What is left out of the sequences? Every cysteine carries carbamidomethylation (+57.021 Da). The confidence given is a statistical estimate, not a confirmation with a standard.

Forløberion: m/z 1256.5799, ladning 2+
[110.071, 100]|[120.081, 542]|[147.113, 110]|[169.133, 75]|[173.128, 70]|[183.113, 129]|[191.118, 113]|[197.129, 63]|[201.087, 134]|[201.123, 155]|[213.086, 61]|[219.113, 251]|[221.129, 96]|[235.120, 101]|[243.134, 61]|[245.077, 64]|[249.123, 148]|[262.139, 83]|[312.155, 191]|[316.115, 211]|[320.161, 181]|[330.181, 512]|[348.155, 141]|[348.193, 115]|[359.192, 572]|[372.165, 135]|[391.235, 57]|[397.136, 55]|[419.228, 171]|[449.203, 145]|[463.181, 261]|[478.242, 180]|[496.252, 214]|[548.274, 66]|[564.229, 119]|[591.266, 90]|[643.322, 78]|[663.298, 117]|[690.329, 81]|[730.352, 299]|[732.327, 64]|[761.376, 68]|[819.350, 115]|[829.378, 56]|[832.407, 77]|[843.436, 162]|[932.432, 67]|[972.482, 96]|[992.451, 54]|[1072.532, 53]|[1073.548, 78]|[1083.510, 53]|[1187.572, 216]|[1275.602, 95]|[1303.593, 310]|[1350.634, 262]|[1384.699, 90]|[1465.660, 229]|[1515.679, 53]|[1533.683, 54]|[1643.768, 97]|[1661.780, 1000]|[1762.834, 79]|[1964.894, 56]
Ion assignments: 147.11 -> y1, 262.14 -> y2, 359.19 -> y3, 496.25 -> y4, 643.32 -> y5, 730.35 -> y6, 843.44 -> y7, 972.48 -> y8, 1187.57 -> y10, 1350.63 -> y11, 1465.66 -> y12, 1661.78 -> y14, 1762.83 -> y15, 1964.89 -> y17, 201.12 -> b2, 348.19 -> b3, 419.23 -> b4, 548.27 -> b5, 663.30 -> b6, 478.24 -> y4-H2O, 1083.51 -> y9-NH3, 1643.77 -> y14-H2O, 183.11 -> b2-H2O, 330.18 -> b3-H2O, 732.33 -> b7-H2O, 173.13 -> a2, 391.24 -> a4, 169.13 -> int(PV-CO), 191.12 -> int(FA-CO), 197.13 -> int(PV), 201.09 -> int(AE), 213.09 -> int(PD), 219.11 -> int(FA), 221.13 -> int(TF-CO), 235.12 -> int(HP), 243.13 -> int(EI), 245.08 -> int(ED), 249.12 -> int(TF), 312.16 -> int(PVD), 316.12 -> int(AED), 320.16 -> int(TFA), 348.16 -> int(FAE), 372.17 -> int(SFH), 449.20 -> int(TFAE), 463.18 -> int(FAED), 110.07 -> immonium H, 120.08 -> immonium F
Candidate: VTFAEDSTPVDYSQEISFHPDK
Conf.: 0.99
Modifications: none; Molecular formula: C112H162N26O40; Theoretical neutral mass: 2511.1442 Da; Precursor mass error: +0.4 ppm; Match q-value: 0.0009; Neutral mass: 2511.145 Da; Residues the ladder does not order: V1-T2, P9-V10, S13-Q14

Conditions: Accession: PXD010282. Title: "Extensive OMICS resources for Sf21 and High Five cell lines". Organisms in this study: Spodoptera frugiperda and Trichoplusia ni. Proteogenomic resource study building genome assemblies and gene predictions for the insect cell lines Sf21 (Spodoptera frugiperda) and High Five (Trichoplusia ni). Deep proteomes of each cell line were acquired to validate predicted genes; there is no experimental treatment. Sample details: strain: Sf21; material: cells; extract: tryptic peptides, high pH reversed-phase prefractionated; method: MaxQuant Andromeda peak list, HCD FTMS. Cleavage enzyme: trypsin. Where isotope peaks gave a fragment's charge, it was converted to its singly charged m/z.